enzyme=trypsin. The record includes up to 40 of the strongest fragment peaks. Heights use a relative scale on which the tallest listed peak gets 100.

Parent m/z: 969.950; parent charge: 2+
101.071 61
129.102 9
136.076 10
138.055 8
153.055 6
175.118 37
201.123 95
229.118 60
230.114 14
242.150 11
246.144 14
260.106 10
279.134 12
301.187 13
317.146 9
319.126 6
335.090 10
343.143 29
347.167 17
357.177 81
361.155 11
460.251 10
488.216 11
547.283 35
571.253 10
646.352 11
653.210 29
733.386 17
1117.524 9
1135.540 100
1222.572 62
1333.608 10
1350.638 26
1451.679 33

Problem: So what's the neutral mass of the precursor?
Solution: Computed: 1937.885 Da. Method: (m/z − 1.00728) × 2.

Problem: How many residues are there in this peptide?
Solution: It has 18 residues.

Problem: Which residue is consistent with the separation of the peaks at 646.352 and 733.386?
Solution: Measured gap 87.034 versus residue mass 87.032: a match to serine (S).

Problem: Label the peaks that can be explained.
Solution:
175.118 y1+ +R
347.167 y3+ +GD
460.251 y4+ +L
547.283 y5+ +S
646.352 y6+ +V
733.386 y7+ +S
1135.540 y11+
1222.572 y12+ +S
1350.638 y13+ +Q
1451.679 y14+ +T
229.118 b2+ +DI
357.177 b3+ +Q
488.216 b4+ +M
1117.524 y11-H2O+
1333.608 y13-NH3+
571.253 b5-H2O+
201.123 a2+
230.114 internal-TQ
242.150 internal-IQ
260.106 internal-QM
317.146 internal-TQS
343.143 internal-QMT-H2O
361.155 internal-QMT
101.071 immonium Q

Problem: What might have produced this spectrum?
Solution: DIQMTQSPSSMSVSLGDR
Match probability: 99%